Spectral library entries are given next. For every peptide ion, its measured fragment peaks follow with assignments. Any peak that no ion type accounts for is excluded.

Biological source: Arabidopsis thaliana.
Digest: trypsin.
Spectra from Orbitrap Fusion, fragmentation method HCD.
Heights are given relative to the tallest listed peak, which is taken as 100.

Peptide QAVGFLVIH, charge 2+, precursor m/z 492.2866
84.044: 11.9% imm Q-NH3
86.096: 12.7% imm L/I
110.071: 21.7% imm H
120.080: 22.3% imm F
156.077: 100.0% y1+
172.108: 18.9% a2+
182.092: 16.1% b2-H2O+
200.102: 13.0% b2+
269.161: 39.9% y2+
314.694: 8.3% y5++
318.182: 20.4% internal GFL
368.229: 7.6% y3+
417.251: 24.8% internal VGFL
481.311: 13.0% y4+
483.282: 14.7% parent-H2O++
598.334: 13.0% b6-H2O+
685.402: 26.5% y6+
697.401: 22.4% b7-H2O+
Confidence: 0.99

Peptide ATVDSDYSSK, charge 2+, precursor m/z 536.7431
129.104: 9.1% y1-H2O+
136.077: 4.2% imm Y
145.099: 42.4% a2+
147.114: 5.4% y1+
155.084: 9.5% b2-H2O+
173.095: 39.2% b2+
173.131: 25.3% internal TV-CO
183.115: 6.7% internal TV-H2O
187.110: 5.6% internal VD-CO
201.126: 7.1% internal TV
215.105: 5.9% internal VD
234.148: 10.1% y2+
251.108: 3.1% internal YS
254.154: 15.6% b3-H2O+
321.183: 20.5% y3+
417.165: 2.9% internal VDSD
450.704: 5.0% y8++
466.237: 3.0% y4-H2O+
481.162: 3.8% internal DSDY
484.248: 24.2% y4+
527.742: 5.5% parent-H2O++
599.278: 9.3% y5+
686.311: 46.3% y6+
783.331: 10.2% y7-H2O+
801.340: 100.0% y7+
900.410: 65.9% y8+
Confidence: 0.99

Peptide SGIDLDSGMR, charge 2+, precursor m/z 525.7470
86.096: 84.3% imm L/I
117.065: 6.7% a2+
145.061: 7.0% b2+
175.119: 7.2% y1+
201.123: 5.5% internal ID-CO
229.118: 5.9% internal ID
258.144: 10.3% b3+
373.174: 7.0% b4+
450.213: 34.7% y4+
565.240: 42.2% y5+
678.325: 41.3% y6+
793.351: 100.0% y7+
Confidence: 0.99

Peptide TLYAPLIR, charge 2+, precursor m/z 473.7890
86.096: 12.4% imm L/I
136.076: 20.2% imm Y
175.119: 9.6% y1+
183.149: 2.2% internal PL-CO
187.144: 100.0% a2+
207.113: 7.2% internal YA-CO
211.144: 4.5% internal PL
215.139: 19.9% b2+
235.108: 2.6% internal YA
249.673: 10.2% y4++
271.176: 3.5% y2-NH3+
324.228: 2.3% internal PLI
378.202: 3.6% b3+
481.313: 9.7% y4-NH3+
498.339: 30.9% y4+
569.377: 25.1% y5+
732.439: 89.6% y6+
Confidence: 0.95

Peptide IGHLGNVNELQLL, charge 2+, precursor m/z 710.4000
101.070: 14.6% imm Q
132.101: 13.3% y1+
242.149: 24.1% internal LQ
244.092: 11.2% internal NE
245.185: 40.1% y2+
308.172: 18.3% b3+
355.233: 18.2% y3-H2O+
403.221: 9.5% b8++
421.255: 10.8% b4+
459.228: 17.7% b9-NH3++
467.741: 56.2% b9++
524.283: 14.6% b10++
588.310: 12.7% b11++
592.317: 12.2% b6+
663.395: 7.9% a7+
691.389: 26.7% b7+
805.432: 24.3% b8+
917.447: 13.7% b9-NH3+
934.473: 100.0% b9+
1019.562: 10.0% a10+
1030.539: 7.2% b10-NH3+
1047.557: 50.5% b10+
1158.593: 12.3% b11-NH3+
1175.615: 53.2% b11+
Confidence: 0.99

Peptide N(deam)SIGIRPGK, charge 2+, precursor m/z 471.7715
84.080: 3.0% imm K-NH3
86.096: 55.9% imm L/I
129.102: 3.2% y1-H2O+
147.113: 2.2% y1+
175.071: 9.4% a2+
185.055: 1.8% b2-H2O+
203.066: 9.6% b2+
204.133: 1.7% y2+
283.178: 1.4% y3-H2O+
298.140: 4.4% b3-H2O+
301.187: 8.2% y3+
314.201: 2.0% y6++
327.214: 5.5% internal GIR
370.743: 17.3% y7++
373.173: 1.7% b4+
414.259: 2.9% y8++
457.287: 9.0% y4+
462.765: 1.8% parent-H2O++
570.372: 11.1% y5+
610.365: 3.3% y6-NH3+
627.392: 100.0% y6+
642.357: 3.6% b6+
740.477: 17.3% y7+
Confidence: 0.99